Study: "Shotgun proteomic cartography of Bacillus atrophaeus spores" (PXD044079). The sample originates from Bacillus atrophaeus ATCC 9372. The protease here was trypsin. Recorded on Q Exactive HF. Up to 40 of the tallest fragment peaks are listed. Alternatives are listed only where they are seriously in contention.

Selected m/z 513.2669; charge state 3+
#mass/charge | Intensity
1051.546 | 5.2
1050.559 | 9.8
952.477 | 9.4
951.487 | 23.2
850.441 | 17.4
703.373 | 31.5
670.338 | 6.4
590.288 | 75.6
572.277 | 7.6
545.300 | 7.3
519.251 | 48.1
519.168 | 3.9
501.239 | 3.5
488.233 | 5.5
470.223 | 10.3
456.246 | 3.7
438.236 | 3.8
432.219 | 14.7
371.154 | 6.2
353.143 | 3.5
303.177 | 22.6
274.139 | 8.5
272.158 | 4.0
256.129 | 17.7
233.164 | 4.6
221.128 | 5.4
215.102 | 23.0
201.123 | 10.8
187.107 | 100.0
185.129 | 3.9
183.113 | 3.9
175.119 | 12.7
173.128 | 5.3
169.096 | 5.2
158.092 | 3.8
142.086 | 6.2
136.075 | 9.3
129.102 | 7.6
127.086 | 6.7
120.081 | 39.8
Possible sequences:
1) DVSSVVTFLASEGAR, 99%
Modified residues: none; Theoretical neutral mass: 1536.7784 Da; Intensity explained: 83%
Ions assigned:
- 175.119: y1
- 303.177: y3
- 432.219: y4
- 519.251: y5
- 590.288: y6
- 703.373: y7
- 850.441: y8
- 951.487: y9
- 1050.559: y10
- 215.102: b2
- 488.233: b5
- 158.092: y1-NH3
- 501.239: y5-H2O
- 572.277: y6-H2O
- 371.154: b4-H2O
- 470.223: b5-H2O
- 670.338: b7-H2O
- 187.107: a2
- 274.139: a3
- 173.128: int(VT-CO)
- 183.113: int(VT-H2O)
- 185.129: int(LA)
- 201.123: int(VT)
- 272.158: int(LAS)
- 120.081: imm. F